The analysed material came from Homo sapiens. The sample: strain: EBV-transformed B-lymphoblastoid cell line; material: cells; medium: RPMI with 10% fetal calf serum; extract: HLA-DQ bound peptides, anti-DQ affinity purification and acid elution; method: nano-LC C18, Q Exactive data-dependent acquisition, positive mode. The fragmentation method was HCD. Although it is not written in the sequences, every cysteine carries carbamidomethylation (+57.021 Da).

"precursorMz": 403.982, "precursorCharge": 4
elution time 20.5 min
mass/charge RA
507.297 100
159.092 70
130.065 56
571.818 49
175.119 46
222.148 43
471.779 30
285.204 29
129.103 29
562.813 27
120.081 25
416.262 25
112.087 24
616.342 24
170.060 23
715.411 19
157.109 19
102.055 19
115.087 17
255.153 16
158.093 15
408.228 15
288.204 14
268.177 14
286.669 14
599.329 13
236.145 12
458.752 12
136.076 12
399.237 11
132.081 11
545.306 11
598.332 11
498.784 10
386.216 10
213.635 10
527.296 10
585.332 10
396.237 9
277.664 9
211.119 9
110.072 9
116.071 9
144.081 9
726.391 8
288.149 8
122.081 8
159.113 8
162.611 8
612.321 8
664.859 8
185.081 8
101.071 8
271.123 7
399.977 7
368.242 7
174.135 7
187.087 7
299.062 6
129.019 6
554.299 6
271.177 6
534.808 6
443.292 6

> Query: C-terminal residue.
R = arginine.

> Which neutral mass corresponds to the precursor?
First m/z − 1.00728, then × 4: 1611.899 Da.

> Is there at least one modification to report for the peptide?
None.

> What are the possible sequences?
RKWEAARVAEQLR
Certainty: secure

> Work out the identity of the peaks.
175.12 → y1
288.20 → y2
416.26 → y3
545.31 → y4
616.34 → y5
715.41 → y6
471.78 → y8(2+)
507.30 → y9(2+)
571.82 → y10(2+)
664.86 → y11(2+)
285.20 → b2
236.15 → b3(2+)
534.81 → b9(2+)
599.33 → b10(2+)
157.11 → y1-H2O
158.09 → y1-NH3
271.18 → y2-NH3
399.24 → y3-NH3
527.30 → y4-H2O
598.33 → y5-H2O
498.78 → y9-NH3(2+)
562.81 → y10-H2O(2+)
268.18 → b2-NH3
443.29 → a3
101.07 → imm Q
102.06 → imm E
112.09 → imm R-NH3
159.09 → imm W

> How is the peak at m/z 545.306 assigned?
Ion y4 is the peak at m/z 545.306: the last 4 residues (EQLR), charge 1+.